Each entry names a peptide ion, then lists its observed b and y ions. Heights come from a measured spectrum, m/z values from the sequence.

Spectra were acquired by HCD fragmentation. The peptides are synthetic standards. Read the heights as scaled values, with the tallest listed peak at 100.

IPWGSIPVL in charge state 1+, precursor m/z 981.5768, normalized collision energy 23
211.144 1 b2
328.223 8 y3
397.223 3 b3
441.307 2 y4
454.245 2 b4
541.277 13 b5
585.361 1 y6
654.361 100 b6
751.414 2 b7
771.440 3 y7
850.482 14 b8
868.493 5 y8

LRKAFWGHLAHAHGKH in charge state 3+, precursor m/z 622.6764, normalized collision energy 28
156.077 100 y1
270.192 2 b2
284.172 3 y2
341.193 7 y3
343.678 4 y6++
379.196 2 y7++
435.738 4 y8++
478.252 7 y4
498.780 17 b8++
504.268 2 y9++
532.779 2 y10++
549.289 7 y5
555.322 20 b9++
590.841 8 b10++
659.370 4 b11++
686.348 9 y6
694.889 5 b12++
757.385 17 y7
763.418 7 b13++
791.929 6 b14++
855.976 33 b15++
859.494 4 b7
870.469 6 y8
996.553 4 b8
1109.637 3 b9

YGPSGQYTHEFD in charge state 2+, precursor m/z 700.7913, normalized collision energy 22
134.045 1 y1
221.092 4 b2
281.113 8 y2
318.145 1 b3
405.177 5 b4
410.156 2 y3
462.198 3 b5
547.215 6 y4
560.738 15 b10++
590.257 5 b6
590.749 100 y10++
619.260 29 y11++
634.273 32 b11++
648.262 7 y5
753.320 3 b7
811.326 10 y6
854.368 3 b8
939.384 3 y7
991.427 6 b9
996.406 14 y8
1083.438 7 y9
1120.469 8 b10
1180.491 7 y10
1237.512 6 y11

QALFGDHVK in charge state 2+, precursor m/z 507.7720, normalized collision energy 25
147.113 21 y1
200.103 41 b2
246.181 15 y2
278.148 1 y5++
313.187 32 b3
351.682 36 y6++
383.240 22 y3
385.185 1 b7++
408.224 27 y7++
434.719 4 b8++
443.743 5 y8++
460.255 3 b4
498.267 10 y4
517.277 1 b5
555.289 100 y5
632.304 1 b6
702.357 89 y6
769.363 2 b7
815.441 63 y7
868.431 4 b8
886.478 11 y8